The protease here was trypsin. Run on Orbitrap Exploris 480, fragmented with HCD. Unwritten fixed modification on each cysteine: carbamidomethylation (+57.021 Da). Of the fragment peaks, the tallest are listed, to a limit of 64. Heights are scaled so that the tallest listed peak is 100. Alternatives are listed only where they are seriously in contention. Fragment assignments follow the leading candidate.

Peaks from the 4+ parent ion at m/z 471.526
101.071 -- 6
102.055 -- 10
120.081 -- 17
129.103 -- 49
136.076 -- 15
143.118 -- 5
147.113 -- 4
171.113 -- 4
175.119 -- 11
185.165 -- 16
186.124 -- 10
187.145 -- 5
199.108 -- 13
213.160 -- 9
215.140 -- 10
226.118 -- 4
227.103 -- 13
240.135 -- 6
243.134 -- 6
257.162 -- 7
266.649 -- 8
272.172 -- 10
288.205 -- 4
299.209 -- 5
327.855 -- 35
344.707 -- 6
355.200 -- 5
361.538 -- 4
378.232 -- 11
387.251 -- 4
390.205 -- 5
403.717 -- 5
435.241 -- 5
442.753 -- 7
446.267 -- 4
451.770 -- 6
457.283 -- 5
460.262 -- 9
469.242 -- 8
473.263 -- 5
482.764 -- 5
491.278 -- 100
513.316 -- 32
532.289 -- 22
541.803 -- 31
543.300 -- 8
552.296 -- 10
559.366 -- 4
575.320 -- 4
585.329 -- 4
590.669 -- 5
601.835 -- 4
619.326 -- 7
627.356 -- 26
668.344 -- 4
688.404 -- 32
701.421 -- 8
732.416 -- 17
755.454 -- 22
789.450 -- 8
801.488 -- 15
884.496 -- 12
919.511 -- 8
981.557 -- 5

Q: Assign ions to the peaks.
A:
175.119: y(1) +R
288.205: y(2) +L
513.316: y(4) +PQ
257.162: y(4)(2+)
627.356: y(5) +N
755.454: y(6) +K
378.232: y(6)(2+)
884.496: y(7) +E
442.753: y(7)(2+)
981.557: y(8) +P
491.278: y(8)(2+)
327.855: y(8)(3+)
541.803: y(9)(2+) +T
361.538: y(9)(3+)
590.669: y(15)(3+)
171.113: b(2) +LG
299.209: b(3) +K
559.366: b(5) +LF
688.404: b(6) +E
344.707: b(6)(2+)
801.488: b(7) +I
451.770: b(8)(2+) +T
482.764: y(8)-NH3(2+)
143.118: a(2)
186.124: internal GK
187.145: internal IT-CO
199.108: internal TP
215.140: internal IT
226.118: internal PQ
227.103: internal PE
243.134: internal EI
355.200: internal PEK
390.205: internal LFE
469.242: internal PEKN
101.071: immonium Q
102.055: immonium E
120.081: immonium F

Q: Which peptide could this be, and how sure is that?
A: LGKLFEITPEKNPQLR, 0.99

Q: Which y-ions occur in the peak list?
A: y1, y2, y4, y5, y6, y7, y8, y9 and y15.

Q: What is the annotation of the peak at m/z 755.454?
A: m/z 755.454: y(6), the last 6 residues (KNPQLR), charge 1+.

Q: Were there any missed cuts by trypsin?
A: 2, namely after K3 and K11.

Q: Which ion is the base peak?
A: m/z 491.278 is assigned as y(8)(2+), that is, the last 8 residues (PEKNPQLR), charge 2+.